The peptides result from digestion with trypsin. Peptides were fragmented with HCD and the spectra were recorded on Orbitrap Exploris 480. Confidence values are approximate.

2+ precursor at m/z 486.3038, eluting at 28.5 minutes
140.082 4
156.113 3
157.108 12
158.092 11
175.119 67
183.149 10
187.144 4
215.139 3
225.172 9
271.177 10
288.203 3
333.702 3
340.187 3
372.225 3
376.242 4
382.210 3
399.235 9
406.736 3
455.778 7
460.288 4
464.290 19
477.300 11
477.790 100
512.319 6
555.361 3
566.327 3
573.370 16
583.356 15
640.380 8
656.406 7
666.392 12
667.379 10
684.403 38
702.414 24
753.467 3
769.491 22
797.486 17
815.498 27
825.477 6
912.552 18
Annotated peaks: 477.790 p-NH3++ | 175.119 y1+ | 684.403 b6+ | 815.498 y7+ | 702.414 y6+ | 769.491 a7+ | 797.486 b7+ | 573.370 y5+ | 583.356 b5+ | 157.108 y1-H2O+ | 666.392 b6-H2O+ | 477.300 p-H2O++ | 158.092 y1-NH3+ | 271.177 y2-NH3+ | 667.379 b6-NH3+ | 399.235 b3+ | 656.406 a6+ | 512.319 b4+ | 460.288 y4+ | 187.144 int. TI-CO | 555.361 y5-H2O+ | 288.203 y2+ | 372.225 y3-NH3+ | 333.702 b6-H2O++ | 382.210 b3-NH3+ | 215.139 int. TI | 566.327 b5-NH3+
Match: RIELATIR (confidence 99%)
Modifications: none
Chemical formula: C42H78N14O12
Error: +0.7 ppm
Explained intensity: 82%
Order taken from the database: none